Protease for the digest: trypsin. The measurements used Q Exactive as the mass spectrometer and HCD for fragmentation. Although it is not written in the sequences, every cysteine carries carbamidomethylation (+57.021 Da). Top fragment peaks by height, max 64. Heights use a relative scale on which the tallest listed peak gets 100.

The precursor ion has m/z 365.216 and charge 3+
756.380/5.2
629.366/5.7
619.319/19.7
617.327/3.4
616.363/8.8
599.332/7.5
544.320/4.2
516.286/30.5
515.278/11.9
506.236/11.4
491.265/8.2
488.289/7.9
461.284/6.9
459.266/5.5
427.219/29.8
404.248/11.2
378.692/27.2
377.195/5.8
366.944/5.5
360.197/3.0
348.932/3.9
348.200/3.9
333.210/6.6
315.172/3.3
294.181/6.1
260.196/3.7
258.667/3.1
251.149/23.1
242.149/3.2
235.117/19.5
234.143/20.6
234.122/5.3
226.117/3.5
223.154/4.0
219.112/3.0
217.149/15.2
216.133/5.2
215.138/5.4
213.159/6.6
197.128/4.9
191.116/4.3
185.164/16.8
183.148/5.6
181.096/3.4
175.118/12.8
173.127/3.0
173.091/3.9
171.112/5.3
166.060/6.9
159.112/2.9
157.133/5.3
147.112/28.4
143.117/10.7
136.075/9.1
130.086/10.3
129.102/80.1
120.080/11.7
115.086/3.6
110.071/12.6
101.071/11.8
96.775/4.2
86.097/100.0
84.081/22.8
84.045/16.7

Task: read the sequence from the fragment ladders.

The precursor ion (m/z 365.216, charge 3+) has a neutral mass of 1092.626 Da.

y series from the C-terminal end, starting value H2O + H+ (19.018):
y1 147.112: +128.094 = K
y2 234.143: +87.031 = S
y3 333.210: +99.067 = V
y4 404.248: +71.038 = A
How far from the last y ion to MH+? 689.39 = a gap, not read here

b fragments, read from the N-terminus, starting with one proton (1.007):
b2 251.149: +250.142 = a mass that would fit H + L/I
b3 348.200: +97.051 = P
b4 461.284: +113.084 = L/I

Joining the ladders at b 461.284 and y 404.248: 229.11 = a mass that would fit Q + T

Sequence with mass gaps: [250.142]PL[229.11]AVSK. Any L could be I.

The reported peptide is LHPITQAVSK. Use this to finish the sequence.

Gap 250.142 -> LH (250.143)
Gap 229.11 -> TQ (229.106)
Total: 1092.629 Da calculated, 1092.626 Da from the precursor.

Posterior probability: 0.99
Peak identities: 86.097 [immonium L/I]; 129.102 [y1-H2O]; 147.112 [y1]; 251.149 [b2]; 84.081 [immonium K-NH3]; 234.143 [y2]; 84.045 [immonium Q-NH3]; 110.071 [immonium H]; 515.278 [y5-NH3]; 101.071 [immonium Q]; 404.248 [y4]; 130.086 [y1-NH3]; 461.284 [b4]; 333.210 [y3]; 216.133 [y2-H2O]; 544.320 [b5-H2O]; 223.154 [a2]; 348.200 [b3]